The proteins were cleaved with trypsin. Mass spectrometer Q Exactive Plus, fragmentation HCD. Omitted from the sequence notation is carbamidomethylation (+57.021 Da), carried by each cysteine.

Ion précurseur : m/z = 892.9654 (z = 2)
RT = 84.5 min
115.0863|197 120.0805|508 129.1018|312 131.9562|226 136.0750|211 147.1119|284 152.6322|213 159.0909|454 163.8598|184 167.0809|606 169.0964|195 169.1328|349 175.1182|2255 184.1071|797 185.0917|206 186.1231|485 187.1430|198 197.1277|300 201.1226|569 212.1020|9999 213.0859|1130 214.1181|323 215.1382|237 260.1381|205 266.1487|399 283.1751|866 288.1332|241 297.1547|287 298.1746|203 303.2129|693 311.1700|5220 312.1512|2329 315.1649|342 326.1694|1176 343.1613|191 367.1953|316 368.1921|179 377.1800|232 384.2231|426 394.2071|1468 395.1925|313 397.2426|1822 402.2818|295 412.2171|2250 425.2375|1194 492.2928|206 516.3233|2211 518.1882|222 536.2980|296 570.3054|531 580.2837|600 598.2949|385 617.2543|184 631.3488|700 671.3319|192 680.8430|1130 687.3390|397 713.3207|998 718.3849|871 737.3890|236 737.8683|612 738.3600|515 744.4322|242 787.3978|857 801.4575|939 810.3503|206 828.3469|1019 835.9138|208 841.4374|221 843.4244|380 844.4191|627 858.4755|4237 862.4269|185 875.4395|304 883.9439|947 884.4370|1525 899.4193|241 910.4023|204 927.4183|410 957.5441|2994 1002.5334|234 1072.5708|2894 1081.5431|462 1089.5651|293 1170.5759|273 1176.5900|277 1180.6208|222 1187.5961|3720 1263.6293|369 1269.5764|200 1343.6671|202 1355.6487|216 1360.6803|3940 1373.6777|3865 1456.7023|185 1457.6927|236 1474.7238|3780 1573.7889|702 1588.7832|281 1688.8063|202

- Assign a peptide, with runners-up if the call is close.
  VPDIPSSSGNLPEGLFR
Certainty: firm, 99%
Alternatives: none in contention

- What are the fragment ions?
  {"120.0805": "imm(F)", "169.1328": "a2", "175.1182": "y1", "197.1277": "b2", "298.1746": "IPS internal", "312.1512": "b3", "326.1694": "PDI internal", "397.2426": "a4", "425.2375": "b4", "492.2928": "y4", "580.2837": "y11-NH3^2", "680.8430": "y13^2", "718.3849": "y6", "737.3890": "y14^2", "843.4244": "y16^2", "1002.5334": "y9", "1089.5651": "y10", "1176.5900": "y11", "1263.6293": "y12", "1360.6803": "y13", "1588.7832": "y15"}